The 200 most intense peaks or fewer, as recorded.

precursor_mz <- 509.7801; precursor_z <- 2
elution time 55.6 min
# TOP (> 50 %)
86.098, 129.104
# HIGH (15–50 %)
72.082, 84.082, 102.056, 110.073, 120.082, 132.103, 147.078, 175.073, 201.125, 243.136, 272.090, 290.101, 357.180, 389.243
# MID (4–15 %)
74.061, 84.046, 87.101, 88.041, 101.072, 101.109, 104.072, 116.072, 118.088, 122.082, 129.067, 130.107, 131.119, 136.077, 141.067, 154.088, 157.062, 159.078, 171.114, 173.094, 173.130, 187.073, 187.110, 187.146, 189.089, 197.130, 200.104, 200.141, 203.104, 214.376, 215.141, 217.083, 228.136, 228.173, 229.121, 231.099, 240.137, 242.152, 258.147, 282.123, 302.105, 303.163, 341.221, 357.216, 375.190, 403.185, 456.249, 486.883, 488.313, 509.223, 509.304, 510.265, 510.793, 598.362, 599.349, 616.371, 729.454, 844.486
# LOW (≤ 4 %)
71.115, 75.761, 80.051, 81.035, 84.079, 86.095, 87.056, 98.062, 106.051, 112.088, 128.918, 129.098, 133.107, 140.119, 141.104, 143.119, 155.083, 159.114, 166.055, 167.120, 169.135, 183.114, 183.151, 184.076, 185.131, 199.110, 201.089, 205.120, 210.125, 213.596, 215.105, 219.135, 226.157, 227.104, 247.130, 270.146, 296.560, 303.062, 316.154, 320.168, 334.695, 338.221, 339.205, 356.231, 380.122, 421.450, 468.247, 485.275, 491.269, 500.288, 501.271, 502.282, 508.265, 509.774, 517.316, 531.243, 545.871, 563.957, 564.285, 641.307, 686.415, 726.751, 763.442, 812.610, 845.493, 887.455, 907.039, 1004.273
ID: SSDIQVKEL (secure)
Modifications: none
Theoretical neutral mass: 1017.5342 Da
Precursor error: +11.2 ppm
Explained intensity: 47%
Bonds covered: 6 of 8
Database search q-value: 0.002
Organism: Homo sapiens
Peak assignments: 72.08 imm. V; 84.05 imm. E-18; 84.08 imm. K-17; 86.10 imm. L/I; 87.10 imm. L/I 13C; 88.04 imm. D; 101.07 imm. Q; 101.11 imm. K; 102.06 imm. E; 132.10 y1; 133.11 y1 13C; 147.08 a2; 157.06 b2-18; 175.07 b2; 243.14 y2-18; 272.09 b3-18; 290.10 b3; 316.15 internal-SDI; 339.21 internal-VKE-18; 341.22 internal-IQV; 356.23 internal-QVK; 357.18 internal-DIQ; 357.22 internal-VKE; 375.19 a4; 389.24 y3; 403.19 b4; 456.25 internal-DIQV; 485.28 internal-QVKE; 488.31 y4; 509.77 precursor(2+); 531.24 b5; 598.36 y5-18; 599.35 y5-17; 616.37 y5; 729.45 y6; 844.49 y7; 845.49 y7 13C; 887.46 b8

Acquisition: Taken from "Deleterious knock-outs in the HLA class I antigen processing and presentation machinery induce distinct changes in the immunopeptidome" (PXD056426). Sample organism: Homo sapiens. Sample conditions: strain: HAP1; material: cultured cells; extract: HLA class I immunopeptides (W6/32 immunoprecipitation). The workflow contained no protease digestion step. The peptide ions were fragmented by HCD; the mass spectrometer was Q Exactive HF.